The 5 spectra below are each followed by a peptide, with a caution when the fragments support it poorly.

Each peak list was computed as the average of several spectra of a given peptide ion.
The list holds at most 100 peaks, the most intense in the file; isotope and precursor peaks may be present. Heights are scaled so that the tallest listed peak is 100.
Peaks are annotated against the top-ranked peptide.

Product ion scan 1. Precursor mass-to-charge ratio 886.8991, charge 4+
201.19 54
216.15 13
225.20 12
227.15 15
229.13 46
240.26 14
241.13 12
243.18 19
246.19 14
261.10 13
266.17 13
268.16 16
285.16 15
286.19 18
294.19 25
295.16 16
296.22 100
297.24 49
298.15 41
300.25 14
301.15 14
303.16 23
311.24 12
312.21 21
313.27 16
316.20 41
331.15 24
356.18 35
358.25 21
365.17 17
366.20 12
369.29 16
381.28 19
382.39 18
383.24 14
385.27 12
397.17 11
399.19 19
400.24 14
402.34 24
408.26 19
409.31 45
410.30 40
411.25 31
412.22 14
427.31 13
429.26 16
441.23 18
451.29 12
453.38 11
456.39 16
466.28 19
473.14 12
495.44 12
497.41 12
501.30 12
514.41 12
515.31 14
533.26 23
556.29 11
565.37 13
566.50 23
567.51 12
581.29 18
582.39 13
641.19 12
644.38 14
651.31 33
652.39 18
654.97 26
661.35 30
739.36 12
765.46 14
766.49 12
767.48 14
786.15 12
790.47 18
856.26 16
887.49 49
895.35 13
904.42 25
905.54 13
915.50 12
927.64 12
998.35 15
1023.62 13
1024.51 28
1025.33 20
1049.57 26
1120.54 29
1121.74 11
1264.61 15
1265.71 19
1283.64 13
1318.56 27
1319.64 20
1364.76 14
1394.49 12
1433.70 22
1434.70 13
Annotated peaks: a2 = 201.19, b2 = 229.13, b3 = 316.20, y5 = 661.35, y11 = 1318.56, y7 = 904.42, y3 = 402.34, y2 = 303.16, y4 = 533.26, y12 = 1433.70, y11 isotope = 1319.64, y6 = 790.47, y2-NH3 = 286.19, b4 = 429.26, b23^2 = 1264.61, y2-H2O = 285.16, y4-H2O = 515.31, b15-H2O^2 = 767.48, y7 isotope = 905.54, y12 isotope = 1434.70, b9^2 = 497.41, y3-NH3 = 385.27
Peptide matches:
- VESLVPAHC(+57.02)EGGSIDHFFEN(+0.98)GDELNEQMVQR [more likely than not, 80%]
- VESLVPAHC(+57.02)EGGSIDHFFENGDELN(+0.98)EQMVQR [less likely, 10%]
These differ only in where the modification sits.
From protein: Bifunctional aspartokinase/homoserine dehydrogenase 2 (metL, P00562)
Position in protein: 695-725

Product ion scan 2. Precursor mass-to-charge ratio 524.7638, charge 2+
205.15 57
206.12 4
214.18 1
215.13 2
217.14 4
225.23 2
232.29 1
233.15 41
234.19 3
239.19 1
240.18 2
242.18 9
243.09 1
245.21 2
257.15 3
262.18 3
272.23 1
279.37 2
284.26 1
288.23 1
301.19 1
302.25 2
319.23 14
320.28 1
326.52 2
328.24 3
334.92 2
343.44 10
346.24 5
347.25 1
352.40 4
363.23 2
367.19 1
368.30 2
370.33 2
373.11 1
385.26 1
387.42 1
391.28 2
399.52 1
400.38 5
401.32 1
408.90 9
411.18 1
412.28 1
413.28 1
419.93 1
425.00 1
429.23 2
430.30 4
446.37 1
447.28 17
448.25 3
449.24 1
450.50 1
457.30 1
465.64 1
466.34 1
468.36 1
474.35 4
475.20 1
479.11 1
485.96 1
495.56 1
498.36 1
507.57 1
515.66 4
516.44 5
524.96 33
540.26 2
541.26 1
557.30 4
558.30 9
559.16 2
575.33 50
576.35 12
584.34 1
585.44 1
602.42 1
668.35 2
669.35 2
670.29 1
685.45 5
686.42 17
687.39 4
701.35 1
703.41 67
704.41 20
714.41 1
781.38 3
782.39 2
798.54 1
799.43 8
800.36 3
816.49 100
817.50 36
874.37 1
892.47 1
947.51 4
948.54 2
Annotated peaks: y7 = 816.49, y6 = 703.41, a2 = 205.15, y5 = 575.33, b2 = 233.15, y7 isotope = 817.50, y6 isotope = 704.41, y4 = 447.28, y6-NH3 = 686.42, y3 = 319.23, y5 isotope = 576.35, y6-H2O^2 = 343.44, y7^2 = 408.90, y5-NH3 = 558.30, y7-NH3 = 799.43, y6-H2O = 685.45, b3 = 346.24, y6^2 = 352.40, y5-H2O = 557.30, y6-NH3 isotope = 687.39, y4-NH3 = 430.30, y8 = 947.51, y4 isotope = 448.25, y2 = 262.18, y7-NH3 isotope = 800.36, b3-H2O = 328.24, y2-NH3 = 245.21, y8 isotope = 948.54, y5-NH3 isotope = 559.16
Peptide matches:
- TMLQQQGSR [almost certain, 99%]
Calculated monoisotopic mass: 1047.5131 Da
Explained intensity: 77%
From protein: 1-deoxy-D-xylulose 5-phosphate reductoisomerase (dxr, P45568)
Position in protein: 67-75
Stretches of unproven order: S8-R9

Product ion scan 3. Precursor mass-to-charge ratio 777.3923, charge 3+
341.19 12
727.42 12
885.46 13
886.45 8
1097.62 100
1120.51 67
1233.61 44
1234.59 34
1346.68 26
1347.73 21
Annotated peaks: b11 = 1097.62, y10 = 1120.51, y11 = 1233.61, y11 isotope = 1234.59, y12 = 1346.68, y12 isotope = 1347.73, b9 = 885.46, b4-NH3 = 341.19
Peptide matches:
- SGVNQIDGNVLIDTSIFASHDK [about even, 60%]
- something else [about even, 40%]

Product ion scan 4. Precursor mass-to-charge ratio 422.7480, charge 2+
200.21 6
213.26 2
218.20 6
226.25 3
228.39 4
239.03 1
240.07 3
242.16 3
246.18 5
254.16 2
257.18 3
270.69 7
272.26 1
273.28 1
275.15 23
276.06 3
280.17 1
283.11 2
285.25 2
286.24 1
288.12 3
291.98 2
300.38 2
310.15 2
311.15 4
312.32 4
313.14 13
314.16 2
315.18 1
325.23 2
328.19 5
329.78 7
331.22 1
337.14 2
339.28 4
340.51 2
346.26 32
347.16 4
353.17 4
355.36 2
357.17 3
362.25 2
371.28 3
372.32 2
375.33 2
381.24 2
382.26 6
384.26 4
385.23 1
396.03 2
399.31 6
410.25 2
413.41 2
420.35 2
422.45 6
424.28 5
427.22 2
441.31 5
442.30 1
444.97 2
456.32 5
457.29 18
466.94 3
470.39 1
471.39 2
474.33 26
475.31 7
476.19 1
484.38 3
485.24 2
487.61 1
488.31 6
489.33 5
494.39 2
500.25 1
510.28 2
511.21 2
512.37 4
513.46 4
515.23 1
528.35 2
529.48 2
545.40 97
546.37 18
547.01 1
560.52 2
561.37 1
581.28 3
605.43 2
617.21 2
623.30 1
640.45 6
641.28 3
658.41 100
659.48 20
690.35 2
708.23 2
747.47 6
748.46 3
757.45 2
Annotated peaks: y7 = 658.41, y6 = 545.40, y4 = 346.26, y5 = 474.33, y3 = 275.15, y7 isotope = 659.48, y6 isotope = 546.37, y5-NH3 = 457.29, y5 isotope = 475.31, y2-H2O = 200.21, y2 = 218.20, b4 = 371.28, y3-H2O = 257.18, y6-NH3 = 528.35
Peptide matches:
- SVIAQAGAK [almost certain, 99%]
Calculated monoisotopic mass: 843.4814 Da
Explained intensity: 59%
From protein: Bifunctional aspartokinase/homoserine dehydrogenase 2 (metL, P00562)
Position in protein: 2-10
Stretches of unproven order: S1-V2, A8-K9

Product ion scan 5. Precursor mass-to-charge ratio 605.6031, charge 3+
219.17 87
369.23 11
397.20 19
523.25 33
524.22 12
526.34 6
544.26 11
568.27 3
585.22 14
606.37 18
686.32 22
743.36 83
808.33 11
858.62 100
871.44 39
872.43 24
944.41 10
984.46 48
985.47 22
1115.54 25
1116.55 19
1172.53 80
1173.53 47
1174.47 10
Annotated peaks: y15^2 = 858.62, a2 = 219.17, y6 = 743.36, y10 = 1172.53, y8 = 984.46, y10 isotope = 1173.53, y7 = 871.44, y4 = 523.25, y9 = 1115.54, y7 isotope = 872.43, y5 = 686.32, y8 isotope = 985.47, y9 isotope = 1116.55, y4 isotope = 524.22, b9 = 944.41
Peptide matches:
- VFGN(+0.98)SHGMLQGYC(+57.02)STR [almost certain, 99%]
Calculated monoisotopic mass: 1813.7876 Da
Explained intensity: 87%
From protein: Metalloprotease PmbA (pmbA, P0AFK0)
Position in protein: 171-186
Stretches of unproven order: F2-H6, C13-R16

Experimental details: The origin of the sample is Escherichia coli. Fragmentation type: HCD. Expect fragment mass errors of up to 0.5 m/z.